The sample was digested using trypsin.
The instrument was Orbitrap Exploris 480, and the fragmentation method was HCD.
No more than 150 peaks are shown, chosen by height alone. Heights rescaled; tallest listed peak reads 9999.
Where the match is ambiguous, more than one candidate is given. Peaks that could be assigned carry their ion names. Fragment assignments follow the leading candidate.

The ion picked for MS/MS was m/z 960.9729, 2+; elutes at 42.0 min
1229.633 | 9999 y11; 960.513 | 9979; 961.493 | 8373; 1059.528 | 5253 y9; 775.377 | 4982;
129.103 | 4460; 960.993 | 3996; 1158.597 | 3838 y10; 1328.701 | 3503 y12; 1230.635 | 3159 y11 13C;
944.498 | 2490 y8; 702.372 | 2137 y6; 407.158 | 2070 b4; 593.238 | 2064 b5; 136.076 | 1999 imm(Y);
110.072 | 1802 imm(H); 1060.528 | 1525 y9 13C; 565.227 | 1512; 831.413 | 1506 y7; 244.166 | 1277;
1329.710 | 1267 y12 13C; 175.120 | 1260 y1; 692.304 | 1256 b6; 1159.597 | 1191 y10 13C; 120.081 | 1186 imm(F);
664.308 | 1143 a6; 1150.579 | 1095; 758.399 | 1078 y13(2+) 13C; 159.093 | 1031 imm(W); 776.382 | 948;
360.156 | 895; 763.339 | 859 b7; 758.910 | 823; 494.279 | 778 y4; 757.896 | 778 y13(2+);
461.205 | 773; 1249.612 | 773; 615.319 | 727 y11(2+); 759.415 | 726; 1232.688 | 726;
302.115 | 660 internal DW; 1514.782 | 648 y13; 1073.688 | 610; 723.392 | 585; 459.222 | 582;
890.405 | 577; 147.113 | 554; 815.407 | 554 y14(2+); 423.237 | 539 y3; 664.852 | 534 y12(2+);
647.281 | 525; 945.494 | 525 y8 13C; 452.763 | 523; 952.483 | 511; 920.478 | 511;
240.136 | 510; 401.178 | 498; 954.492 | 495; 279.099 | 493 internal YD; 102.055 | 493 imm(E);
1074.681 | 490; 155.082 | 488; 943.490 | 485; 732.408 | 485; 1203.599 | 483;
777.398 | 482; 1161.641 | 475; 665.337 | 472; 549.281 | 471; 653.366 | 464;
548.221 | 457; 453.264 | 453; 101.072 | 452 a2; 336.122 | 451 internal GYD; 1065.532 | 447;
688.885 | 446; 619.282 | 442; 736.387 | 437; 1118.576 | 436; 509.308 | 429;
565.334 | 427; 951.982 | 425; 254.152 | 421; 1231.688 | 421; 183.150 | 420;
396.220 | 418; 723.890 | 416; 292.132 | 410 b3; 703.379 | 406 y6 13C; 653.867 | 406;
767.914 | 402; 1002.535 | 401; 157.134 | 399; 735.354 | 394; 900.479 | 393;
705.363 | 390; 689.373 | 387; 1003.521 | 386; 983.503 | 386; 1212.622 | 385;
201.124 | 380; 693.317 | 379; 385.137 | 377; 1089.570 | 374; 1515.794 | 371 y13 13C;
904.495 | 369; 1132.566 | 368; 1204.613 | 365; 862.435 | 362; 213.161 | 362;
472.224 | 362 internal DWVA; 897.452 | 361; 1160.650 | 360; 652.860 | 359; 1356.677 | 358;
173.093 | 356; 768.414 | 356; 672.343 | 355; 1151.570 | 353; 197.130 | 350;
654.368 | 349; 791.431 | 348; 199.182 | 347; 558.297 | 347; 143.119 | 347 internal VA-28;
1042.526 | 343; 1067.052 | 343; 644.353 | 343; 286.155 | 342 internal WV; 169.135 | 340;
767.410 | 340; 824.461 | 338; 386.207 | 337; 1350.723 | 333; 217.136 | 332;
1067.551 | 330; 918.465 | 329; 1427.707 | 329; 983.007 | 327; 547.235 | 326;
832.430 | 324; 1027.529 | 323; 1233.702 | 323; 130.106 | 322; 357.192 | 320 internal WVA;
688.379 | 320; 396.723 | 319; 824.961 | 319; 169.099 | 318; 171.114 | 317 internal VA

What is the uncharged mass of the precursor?
Subtract 1.00728 from the m/z and multiply the result by 2: 1919.931 Da.

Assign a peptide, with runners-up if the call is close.
AGYDWVAVDLEHAAFTR (prob. 0.99)

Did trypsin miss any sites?
There are none.

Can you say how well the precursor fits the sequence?
The calculated m/z equals 960.9656; accordingly, the error equals +7.6 ppm.

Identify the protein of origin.
HPCH/HPAI aldolase family protein (DVU_0343, Q72F71, Nitratidesulfovibrio vulgaris), residues 36 to 52.

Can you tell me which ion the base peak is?
The ion y11 accounts for m/z 1229.633: the last 11 residues (AVDLEHAAFTR), charge 1+.